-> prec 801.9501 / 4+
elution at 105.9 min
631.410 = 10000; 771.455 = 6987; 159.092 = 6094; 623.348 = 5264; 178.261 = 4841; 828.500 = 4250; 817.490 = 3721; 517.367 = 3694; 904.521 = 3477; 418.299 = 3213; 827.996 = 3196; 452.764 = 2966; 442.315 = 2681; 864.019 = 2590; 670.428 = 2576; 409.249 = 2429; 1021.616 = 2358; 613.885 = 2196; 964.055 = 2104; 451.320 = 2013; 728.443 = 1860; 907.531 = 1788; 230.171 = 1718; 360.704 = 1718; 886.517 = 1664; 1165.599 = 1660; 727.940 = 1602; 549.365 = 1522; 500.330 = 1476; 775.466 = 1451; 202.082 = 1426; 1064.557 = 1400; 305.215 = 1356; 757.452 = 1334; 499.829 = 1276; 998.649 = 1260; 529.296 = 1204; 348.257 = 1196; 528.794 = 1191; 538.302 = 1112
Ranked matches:
- (tmtpro)-LVNWSC(cam)TLNSAISDIEVDK(tmtpro)K(tmtpro) (0.99)
Elemental formula: C123[13C]21H237N29[15N]6O43S
Calculated monoisotopic mass: 3203.7682 Da
Precursor mass error: +1.0 ppm
Explained intensity: 69%
Bonds covered: 17 of 19
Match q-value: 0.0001
Organism: Mus musculus
Peak labels: b3 631.41, y8²⁺ 771.46, W immonium 159.09, y9²⁺ 13C 828.50, b4 817.49, b2 517.37, b5 904.52, b1 418.30, y9²⁺ 828.00, y2²⁺ 442.32, y6²⁺ 670.43, y5²⁺ 613.89, y12²⁺ 964.06, y1 451.32, y7²⁺ 13C 728.44, b5-H2O 886.52, b7 1165.60, y7²⁺ 727.94, y4²⁺ 549.37, y3²⁺ 13C 500.33, internal NS 202.08, b6 1064.56, cleaved tag 305.22, y3²⁺ 499.83, y3 998.65

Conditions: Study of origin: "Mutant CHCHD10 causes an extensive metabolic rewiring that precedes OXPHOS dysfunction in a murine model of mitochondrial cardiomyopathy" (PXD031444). Biological source: Mus musculus. Sample conditions: material: heart. The protein sample was treated with trypsin for digestion. Peptides were fragmented with HCD and the spectra were recorded on Orbitrap Fusion Lumos.